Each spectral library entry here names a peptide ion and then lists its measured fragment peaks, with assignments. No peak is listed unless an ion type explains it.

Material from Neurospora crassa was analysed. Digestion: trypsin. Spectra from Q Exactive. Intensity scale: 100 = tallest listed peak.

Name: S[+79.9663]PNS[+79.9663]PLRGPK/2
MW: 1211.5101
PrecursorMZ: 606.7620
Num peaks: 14
112.088 18 immonium R-NH3
129.103 36 y1-H2O
147.113 14 y1
167.082 35 b2-H3PO4
244.166 19 y2
281.125 100 b3-H3PO4
301.190 27 y3
368.727 44 y7-H3PO4++
425.748 24 y8-H3PO4++
474.276 20 y9-H3PO4++
492.182 28 NS[+79.9663]PL internal
667.427 43 y6
736.446 52 y7-H3PO4
850.496 6 y8-H3PO4
Estimated confidence: almost certain

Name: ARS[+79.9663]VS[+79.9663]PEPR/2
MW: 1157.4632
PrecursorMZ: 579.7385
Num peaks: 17
112.087 10 immonium R-NH3
157.109 4 y1-H2O
158.092 7 y1-NH3
175.119 31 y1
211.119 14 b2-NH3
228.145 8 b2
254.162 6 y2-H2O
255.145 18 y2-NH3
272.172 100 y2
297.166 8 b3-H3PO4
396.238 7 b4-H3PO4
498.269 27 y4
530.754 10 precursor-H3PO4++
563.233 11 b5-H3PO4
567.288 4 y5-H3PO4
666.359 2 y6-H3PO4
789.332 5 b7-H3PO4
Estimated confidence: almost certain

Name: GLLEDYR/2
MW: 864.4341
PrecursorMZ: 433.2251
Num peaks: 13
102.056 11 immonium E
112.087 18 immonium R-NH3
136.076 25 immonium Y
143.118 74 a2
157.109 5 y1-H2O
158.092 14 y1-NH3
171.113 13 b2
175.119 58 y1
321.155 9 y2-NH3
338.182 100 y2
453.209 12 y3
582.252 17 y4
695.335 20 y5
Estimated confidence: almost certain